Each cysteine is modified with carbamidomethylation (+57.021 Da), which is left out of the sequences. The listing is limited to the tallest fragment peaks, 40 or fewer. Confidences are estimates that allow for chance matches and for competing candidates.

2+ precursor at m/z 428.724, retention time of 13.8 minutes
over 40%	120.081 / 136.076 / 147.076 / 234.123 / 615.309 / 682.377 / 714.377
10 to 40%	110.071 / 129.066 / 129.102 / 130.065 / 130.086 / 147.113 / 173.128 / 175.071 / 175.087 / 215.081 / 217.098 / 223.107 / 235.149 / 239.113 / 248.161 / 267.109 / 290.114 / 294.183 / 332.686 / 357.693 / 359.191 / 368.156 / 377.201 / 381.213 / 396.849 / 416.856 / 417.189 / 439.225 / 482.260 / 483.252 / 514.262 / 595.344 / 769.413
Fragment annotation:
120.08 Imm-F
129.10 y1-H2O
130.09 y1-NH3
147.08 a2
147.11 y1
175.07 b2
294.18 y2
332.69 y6-H2O 2+
381.21 y3
482.26 y4
595.34 y5
682.38 y6
769.41 y7
Call: SSSITSFK, 99%
Calculated monoisotopic mass: 855.4338 Da; Backbone bonds with an ion: 7 of 7; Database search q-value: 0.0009
Apparently also in the isolation window: NFGSYVTHETK [z=3] - y2 248.16, y3 377.20, y4 514.26, y5 615.31, y6 714.38

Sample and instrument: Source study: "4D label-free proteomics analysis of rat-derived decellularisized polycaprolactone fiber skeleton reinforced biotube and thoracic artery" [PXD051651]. Source organism: Rattus norvegicus. Conditions of this sample: material: decellularized polycaprolactone fiber reinforced biotube. Enzymatic digestion was performed using trypsin. The peptide ions were fragmented by HCD; the mass spectrometer was Orbitrap Fusion.